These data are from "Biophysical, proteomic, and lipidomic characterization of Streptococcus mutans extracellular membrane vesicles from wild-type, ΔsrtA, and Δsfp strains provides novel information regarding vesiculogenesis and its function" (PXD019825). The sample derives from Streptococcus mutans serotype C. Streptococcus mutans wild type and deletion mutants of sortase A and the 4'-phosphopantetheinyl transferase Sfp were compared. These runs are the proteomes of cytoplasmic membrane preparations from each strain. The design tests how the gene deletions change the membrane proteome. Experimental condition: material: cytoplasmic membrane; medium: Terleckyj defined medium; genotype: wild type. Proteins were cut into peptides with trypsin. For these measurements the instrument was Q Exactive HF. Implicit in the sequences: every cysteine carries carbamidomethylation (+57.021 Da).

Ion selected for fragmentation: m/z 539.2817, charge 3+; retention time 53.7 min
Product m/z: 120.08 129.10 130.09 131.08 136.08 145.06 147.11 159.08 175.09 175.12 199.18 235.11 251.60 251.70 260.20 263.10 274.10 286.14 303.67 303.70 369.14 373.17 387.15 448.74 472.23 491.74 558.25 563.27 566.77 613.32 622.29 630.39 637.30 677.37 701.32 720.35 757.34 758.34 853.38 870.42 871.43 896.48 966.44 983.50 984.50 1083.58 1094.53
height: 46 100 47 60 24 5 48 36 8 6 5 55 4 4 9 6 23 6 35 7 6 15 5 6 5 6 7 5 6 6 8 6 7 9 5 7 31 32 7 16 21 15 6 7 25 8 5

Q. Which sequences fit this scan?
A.
- DFKDTLHEEQLIK (99%)

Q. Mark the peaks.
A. [(120.08, "imm F"), (129.10, "y1-H2O"), (130.09, "y1-NH3"), (147.11, "y1"), (235.11, "a2"), (260.20, "y2"), (263.10, "b2"), (369.14, "int. EEQ-H2O"), (387.15, "int. EEQ"), (448.74, "y7²⁺"), (558.25, "b9²⁺"), (613.32, "y10²⁺"), (622.29, "b10²⁺"), (630.39, "y5"), (677.37, "y11²⁺"), (720.35, "b6"), (896.48, "y7")]

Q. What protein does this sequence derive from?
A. Alpha-1,4 glucan phosphorylase (IGS65_001035, A0AAX1K3M9), residues 11 to 23.

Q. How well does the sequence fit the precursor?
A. The mass error is -1.3 ppm, as the calculated m/z is 539.2824.

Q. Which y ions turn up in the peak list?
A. y1, y2, y5, y7, y10 and y11.